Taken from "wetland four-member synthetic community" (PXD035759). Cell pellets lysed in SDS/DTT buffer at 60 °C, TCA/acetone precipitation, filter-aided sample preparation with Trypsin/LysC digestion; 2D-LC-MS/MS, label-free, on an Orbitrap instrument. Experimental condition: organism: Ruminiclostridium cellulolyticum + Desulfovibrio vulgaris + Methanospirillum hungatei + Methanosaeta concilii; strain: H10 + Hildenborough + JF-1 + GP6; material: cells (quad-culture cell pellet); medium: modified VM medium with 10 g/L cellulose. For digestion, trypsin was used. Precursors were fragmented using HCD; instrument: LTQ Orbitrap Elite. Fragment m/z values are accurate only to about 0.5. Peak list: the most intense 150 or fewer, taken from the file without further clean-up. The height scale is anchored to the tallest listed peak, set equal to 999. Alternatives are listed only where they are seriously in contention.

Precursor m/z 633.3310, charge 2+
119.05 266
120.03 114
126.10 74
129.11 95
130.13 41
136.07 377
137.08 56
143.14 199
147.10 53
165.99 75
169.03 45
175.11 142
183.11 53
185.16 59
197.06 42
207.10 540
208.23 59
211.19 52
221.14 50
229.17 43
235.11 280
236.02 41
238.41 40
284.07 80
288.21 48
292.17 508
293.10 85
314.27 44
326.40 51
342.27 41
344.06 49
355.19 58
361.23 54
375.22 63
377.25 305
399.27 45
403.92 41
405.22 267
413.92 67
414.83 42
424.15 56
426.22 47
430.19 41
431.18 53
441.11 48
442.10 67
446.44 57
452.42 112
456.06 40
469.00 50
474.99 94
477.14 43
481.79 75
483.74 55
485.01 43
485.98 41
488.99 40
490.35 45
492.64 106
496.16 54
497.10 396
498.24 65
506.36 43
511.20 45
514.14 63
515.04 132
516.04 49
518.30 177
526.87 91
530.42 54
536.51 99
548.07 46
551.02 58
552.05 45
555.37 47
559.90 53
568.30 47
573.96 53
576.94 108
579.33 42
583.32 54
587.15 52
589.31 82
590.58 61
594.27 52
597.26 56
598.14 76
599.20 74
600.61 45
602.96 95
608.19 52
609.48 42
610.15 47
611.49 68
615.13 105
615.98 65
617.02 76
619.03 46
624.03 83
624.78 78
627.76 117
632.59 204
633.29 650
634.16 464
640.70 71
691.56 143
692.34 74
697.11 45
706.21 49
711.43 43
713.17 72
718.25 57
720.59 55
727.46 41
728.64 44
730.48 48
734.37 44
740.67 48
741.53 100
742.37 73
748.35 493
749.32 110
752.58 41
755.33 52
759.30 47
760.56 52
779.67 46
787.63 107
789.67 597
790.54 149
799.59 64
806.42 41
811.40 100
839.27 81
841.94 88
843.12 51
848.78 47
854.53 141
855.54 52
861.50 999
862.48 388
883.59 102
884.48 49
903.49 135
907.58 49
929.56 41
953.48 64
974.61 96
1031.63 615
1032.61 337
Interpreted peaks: 175.11 y1, 748.35 y6, 861.50 y7, 974.61 y8, 1031.63 y9, 235.11 b2, 292.17 b3, 207.10 a2, 377.25 a4, 405.22 b4 or y3, 518.30 y4 or b5, 136.07 Y immonium, 749.32 y6 13C, 862.48 y7 13C, 1032.61 y9 13C
Peptide matches:
1. AYGIIDDIMVR (prob. 99%)
Chemical formula: C56H92N14O17S | Calculated monoisotopic mass: 1264.6486 Da | Error: -0.9 ppm | Share of listed intensity explained: 34% | Protein match: ATP-dependent Clp protease proteolytic subunit (clpP, B8I8F5) | Precursor neutral mass: 1264.647 Da | Stretches of unproven order: A1-Y2, D6-V10